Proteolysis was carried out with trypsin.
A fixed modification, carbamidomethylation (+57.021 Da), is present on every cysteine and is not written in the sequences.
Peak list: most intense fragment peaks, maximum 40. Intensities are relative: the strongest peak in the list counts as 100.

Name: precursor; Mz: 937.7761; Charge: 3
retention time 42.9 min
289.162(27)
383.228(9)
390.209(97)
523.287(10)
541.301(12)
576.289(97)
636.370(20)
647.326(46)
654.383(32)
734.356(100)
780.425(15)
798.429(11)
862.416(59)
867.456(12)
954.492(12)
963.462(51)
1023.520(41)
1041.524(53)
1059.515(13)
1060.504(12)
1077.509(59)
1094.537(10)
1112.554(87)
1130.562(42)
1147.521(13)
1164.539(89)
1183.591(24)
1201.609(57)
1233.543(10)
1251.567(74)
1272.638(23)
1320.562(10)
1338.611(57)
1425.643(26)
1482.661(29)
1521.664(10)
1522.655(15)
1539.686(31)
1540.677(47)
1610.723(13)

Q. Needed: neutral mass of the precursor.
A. 2810.306 Da, the result of (m/z minus 1.00728) times 3.

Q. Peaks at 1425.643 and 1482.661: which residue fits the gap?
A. gap=57.018; residue=glycine (G); residue mass=57.021

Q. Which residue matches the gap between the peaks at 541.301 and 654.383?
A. Measured gap 113.082 versus residue mass 113.084: a match to leucine or isoleucine (L/I).

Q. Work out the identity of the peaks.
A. 289.162 (y2 +NR), 390.209 (y3 +T), 576.289 (y4 +W), 647.326 (y5 +A), 734.356 (y6 +S), 862.416 (y7 +Q), 963.462 (y8 +T), 1077.509 (y9 +N), 1164.539 (y10 +S), 1251.567 (y11 +S), 1338.611 (y12 +S), 1425.643 (y13 +S), 1482.661 (y14 +G), 1539.686 (y15 +G), 1610.723 (y16 +A), 383.228 (b4), 541.301 (b6 +GT), 654.383 (b7 +I), 798.429 (b9 +GS), 1059.515 (b12 +SSS), 1130.562 (b13 +A), 1201.609 (b14 +A), 1272.638 (b15 +A), 1147.521 (y10-17), 1233.543 (y11-18), 1521.664 (y15-18), 1522.655 (y15-17), 523.287 (b6-18), 636.370 (b7-18), 780.425 (b9-18), 867.456 (b10-18), 954.492 (b11-18), 1041.524 (b12-18), 1112.554 (b13-18), 1183.591 (b14-18), 1540.677 (y15 13C)

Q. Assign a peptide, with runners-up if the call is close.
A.
1) APLTGTIGSSSSAAAGGSSSSNTQSAWTNR [high]

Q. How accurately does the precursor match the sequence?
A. Theoretical m/z = 937.7762, thus error = -0.1 ppm.